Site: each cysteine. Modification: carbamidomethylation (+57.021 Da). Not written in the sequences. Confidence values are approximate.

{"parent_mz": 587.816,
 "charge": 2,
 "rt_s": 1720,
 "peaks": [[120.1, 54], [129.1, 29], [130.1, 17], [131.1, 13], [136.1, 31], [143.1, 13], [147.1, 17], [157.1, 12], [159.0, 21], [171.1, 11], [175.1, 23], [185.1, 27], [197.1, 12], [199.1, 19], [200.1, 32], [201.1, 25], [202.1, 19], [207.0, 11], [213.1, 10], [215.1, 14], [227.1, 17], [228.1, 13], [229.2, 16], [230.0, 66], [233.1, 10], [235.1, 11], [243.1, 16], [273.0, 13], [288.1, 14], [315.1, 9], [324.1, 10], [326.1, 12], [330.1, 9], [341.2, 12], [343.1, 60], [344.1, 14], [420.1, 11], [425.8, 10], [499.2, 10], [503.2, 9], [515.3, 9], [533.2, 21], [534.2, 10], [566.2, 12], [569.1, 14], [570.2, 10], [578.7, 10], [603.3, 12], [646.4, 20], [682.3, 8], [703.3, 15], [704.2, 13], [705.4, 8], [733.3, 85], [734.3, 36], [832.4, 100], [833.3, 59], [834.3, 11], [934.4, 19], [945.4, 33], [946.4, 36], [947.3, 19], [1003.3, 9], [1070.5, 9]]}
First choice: NDIVSLLNMR, 0.99
Mods: none | Monoisotopic mass: 1173.6176 Da | Cleavages seen: 7 of 9 | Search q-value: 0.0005 | Neutral mass: 1173.617 Da | Order not shown by the fragments: N1-D2, N8-M9
What each peak is: 832.4 is y7 | 733.3 is y6 | 230.0 is b2 | 343.1 is b3 | 833.3 is y7 iso1 | 734.3 is y6 iso1 | 945.4 is y8 | 175.1 is y1 | 533.2 is y4 | 646.4 is y5 | 288.1 is y2-H2O | 157.1 is y1-H2O | 326.1 is b3-NH3 | 420.1 is y3 | 578.7 is prec-H2O++ | 534.2 is y4 iso1 | 315.1 is a3

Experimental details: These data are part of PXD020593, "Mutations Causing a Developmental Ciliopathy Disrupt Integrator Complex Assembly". Species listed for the study: Drosophila melanogaster and Homo sapiens. Sample conditions: strain: S2. Proteins were proteolysed with trypsin. These spectra were measured on Orbitrap Fusion. Fragments were measured at unit resolution, so match them within 0.5 m/z.